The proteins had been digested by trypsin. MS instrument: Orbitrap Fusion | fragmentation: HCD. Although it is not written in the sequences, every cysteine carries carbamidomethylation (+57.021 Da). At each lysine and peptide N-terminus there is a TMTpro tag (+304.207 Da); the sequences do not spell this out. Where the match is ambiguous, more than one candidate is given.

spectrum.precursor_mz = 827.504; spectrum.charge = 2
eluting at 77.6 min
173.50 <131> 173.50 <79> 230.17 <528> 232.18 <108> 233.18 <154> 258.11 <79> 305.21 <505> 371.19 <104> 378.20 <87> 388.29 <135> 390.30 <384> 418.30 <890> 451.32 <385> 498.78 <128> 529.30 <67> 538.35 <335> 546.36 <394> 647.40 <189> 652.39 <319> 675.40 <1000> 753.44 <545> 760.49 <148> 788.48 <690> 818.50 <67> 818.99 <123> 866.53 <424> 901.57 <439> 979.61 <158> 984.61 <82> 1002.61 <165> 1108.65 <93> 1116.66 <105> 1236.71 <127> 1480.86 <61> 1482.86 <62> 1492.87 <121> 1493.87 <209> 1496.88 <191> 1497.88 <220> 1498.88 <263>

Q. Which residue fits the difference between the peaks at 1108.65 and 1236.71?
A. The spacing comes out at 128.06. That corresponds to glutamine (Q), residue mass 128.06.

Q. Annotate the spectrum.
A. 451.32 [y1]; 538.35 [y2]; 652.39 [y3]; 753.44 [y4]; 866.53 [y5]; 979.61 [y6]; 1108.65 [y7]; 1236.71 [y8]; 418.30 [b1]; 546.36 [b2]; 675.40 [b3]; 788.48 [b4]; 901.57 [b5]; 1002.61 [b6]; 1116.66 [b7]; 984.61 [b6-H2O]; 390.30 [a1]; 647.40 [a3]; 760.49 [a4]; 818.50 [prec-H2O^2+]; 818.99 [prec-NH3^2+]; 258.11 [internal-QE]; 371.19 [internal-QEI]; 305.21 [cleaved tag]

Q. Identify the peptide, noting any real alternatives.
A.
  LQEILTNSK | 99%

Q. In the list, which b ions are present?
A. b1, b2, b3, b4, b5, b6 and b7.

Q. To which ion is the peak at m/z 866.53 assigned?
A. The annotation at m/z 866.53 is y5, which stands for the last 5 residues (LTNSK), charge 1+.